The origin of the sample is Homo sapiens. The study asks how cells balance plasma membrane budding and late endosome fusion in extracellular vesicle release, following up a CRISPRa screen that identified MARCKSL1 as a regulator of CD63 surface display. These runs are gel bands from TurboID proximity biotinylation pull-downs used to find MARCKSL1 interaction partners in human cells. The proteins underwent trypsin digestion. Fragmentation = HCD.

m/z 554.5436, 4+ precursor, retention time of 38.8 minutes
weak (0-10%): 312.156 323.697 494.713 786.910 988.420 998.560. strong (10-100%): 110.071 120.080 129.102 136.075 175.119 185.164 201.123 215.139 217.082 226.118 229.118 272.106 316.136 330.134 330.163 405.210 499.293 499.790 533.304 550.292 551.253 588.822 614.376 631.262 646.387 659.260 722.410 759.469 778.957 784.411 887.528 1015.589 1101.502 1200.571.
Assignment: C[Pyro-carbamidomethyl]KSYHLSELVQQILKTER (70%)
Assignments:
- 110.071: Imm-H
- 136.075: Imm-Y
- 646.387: y5
- 659.260: b5
- 722.410: y12 2+
- 175.119: y1
- 533.304: y4
- 759.469: y6
- 405.210: y3
- 1015.589: y8
- 887.528: y7
- 330.134: b5 2+
- 201.123: int(LS)
- 550.292: p-NH3 4+
- 1101.502: b9
- 551.253: b9 2+
- 614.376: y10 2+
- 499.790: y8-NH3 2+
- 330.163: int(LSE)
- 631.262: a5
- 778.957: y13 2+
- 217.082: int(SE)
- 272.106: b2
- 1200.571: b10
- 499.293: y8-H2O 2+
- 988.420: b8
- 494.713: b8 2+
- 323.697: y5 2+
- 998.560: y8-NH3
- 312.156: int(LSE-H2O)